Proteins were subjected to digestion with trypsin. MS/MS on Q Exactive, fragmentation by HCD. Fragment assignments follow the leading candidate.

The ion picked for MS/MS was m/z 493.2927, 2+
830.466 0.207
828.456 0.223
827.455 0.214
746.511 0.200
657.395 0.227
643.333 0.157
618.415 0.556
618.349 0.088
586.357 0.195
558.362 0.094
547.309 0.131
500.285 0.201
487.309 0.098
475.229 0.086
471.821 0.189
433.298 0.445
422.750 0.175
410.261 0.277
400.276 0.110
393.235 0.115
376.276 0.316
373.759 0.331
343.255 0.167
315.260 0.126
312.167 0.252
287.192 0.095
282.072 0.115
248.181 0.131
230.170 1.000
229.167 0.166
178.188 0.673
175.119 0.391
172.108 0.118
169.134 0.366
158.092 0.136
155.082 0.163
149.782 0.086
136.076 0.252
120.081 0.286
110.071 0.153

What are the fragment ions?
230.170: intact tag; 175.119: y1+; 312.167: y3-NH3+; 657.395: b4+; 586.357: b3+; 343.255: b1+; 643.333: y6+; 158.092: y1-NH3+; 315.260: a1+; 400.276: b2+; 558.362: a3+

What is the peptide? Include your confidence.
[+229.1629]-LGWAPGR (confidence 0.95)

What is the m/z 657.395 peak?
That peak, m/z 657.395, is b4+: the first 4 residues (LGWA), charge 1+.